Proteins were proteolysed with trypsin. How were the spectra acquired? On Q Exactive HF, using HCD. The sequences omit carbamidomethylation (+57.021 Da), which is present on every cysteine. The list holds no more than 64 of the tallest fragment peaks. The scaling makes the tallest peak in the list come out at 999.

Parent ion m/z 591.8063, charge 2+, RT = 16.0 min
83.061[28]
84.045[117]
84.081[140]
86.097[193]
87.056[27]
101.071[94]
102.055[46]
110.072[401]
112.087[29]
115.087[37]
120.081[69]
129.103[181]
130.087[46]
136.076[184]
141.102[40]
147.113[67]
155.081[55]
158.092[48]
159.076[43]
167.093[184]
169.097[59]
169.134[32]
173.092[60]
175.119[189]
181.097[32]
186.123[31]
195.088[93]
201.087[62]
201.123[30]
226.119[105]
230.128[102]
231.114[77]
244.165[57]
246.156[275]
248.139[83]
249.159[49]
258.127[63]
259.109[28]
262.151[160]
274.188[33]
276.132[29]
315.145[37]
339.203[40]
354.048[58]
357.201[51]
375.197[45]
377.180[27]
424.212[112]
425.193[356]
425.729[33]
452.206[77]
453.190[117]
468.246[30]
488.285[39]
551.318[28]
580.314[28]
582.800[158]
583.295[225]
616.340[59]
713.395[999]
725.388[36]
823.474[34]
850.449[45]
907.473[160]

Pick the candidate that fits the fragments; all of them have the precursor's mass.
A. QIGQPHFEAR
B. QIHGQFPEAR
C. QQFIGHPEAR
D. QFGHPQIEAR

Candidate D, QFGHPQIEAR. Ion matches (b and y): 3 for A, 3 for B, 3 for C and 11 for D.

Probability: 0.99
Peak identities: y1 at 175.119; y2 at 246.156; y3 at 375.197; y4 at 488.285; y5 at 616.340; y6 at 713.395; y6++ at 357.201; y7 at 850.449; y7++ at 425.729; y8 at 907.473; b2 at 276.132; y1-NH3 at 158.092; b2-H2O at 258.127; b2-NH3 at 259.109; b3-H2O at 315.145; b4-H2O at 452.206; b4-NH3 at 453.190; a1 at 101.071; a2 at 248.139; precursor-H2O++ at 582.800; precursor-NH3++ at 583.295; internal-GH-CO at 167.093; internal-EA-CO at 173.092; internal-GH at 195.088; internal-EA at 201.087; internal-PQ at 226.119; internal-PQI at 339.203; internal-PQIE at 468.246; imm(E-H2O) at 84.045; imm(L/I) at 86.097; imm(E) at 102.055; imm(H) at 110.072; imm(R-NH3) at 112.087; imm(F) at 120.081